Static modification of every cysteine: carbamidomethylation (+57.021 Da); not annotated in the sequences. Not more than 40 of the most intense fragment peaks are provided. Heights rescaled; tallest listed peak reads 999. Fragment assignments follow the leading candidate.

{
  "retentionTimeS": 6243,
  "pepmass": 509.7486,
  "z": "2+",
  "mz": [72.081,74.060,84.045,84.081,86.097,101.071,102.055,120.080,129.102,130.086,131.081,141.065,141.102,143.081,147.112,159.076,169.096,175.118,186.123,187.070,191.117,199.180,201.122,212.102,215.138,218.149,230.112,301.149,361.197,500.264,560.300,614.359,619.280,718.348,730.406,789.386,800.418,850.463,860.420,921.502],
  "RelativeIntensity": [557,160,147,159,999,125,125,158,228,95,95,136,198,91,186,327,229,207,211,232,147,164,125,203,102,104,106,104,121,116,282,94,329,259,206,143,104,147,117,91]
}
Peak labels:
mz,ion
72.081,immonium V
74.060,immonium T
84.045,immonium E-H2O
102.055,immonium E
131.081,a2
141.065,b2-H2O
159.076,b2
175.118,y1
212.102,b3-H2O
230.112,b3
301.149,b4
361.197,y2
619.280,y4
718.348,y5
789.386,y6
860.420,y7
Best candidate: GTAAVEEWR
Confidence: near certain
Modifications: none
Monoisotopic mass: 1017.4880 Da
Share of listed intensity explained: 41%
Bonds covered: 6 of 8
Observed mass: 1017.483 Da
Order not shown by the fragments: G1-T2

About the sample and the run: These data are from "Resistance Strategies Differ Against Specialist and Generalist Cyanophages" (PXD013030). Experimental condition: organism: Synechococcus; treatment: cyanophage infection. Protease used: trypsin. Peptides were fragmented with HCD and the spectra were recorded on Q Exactive.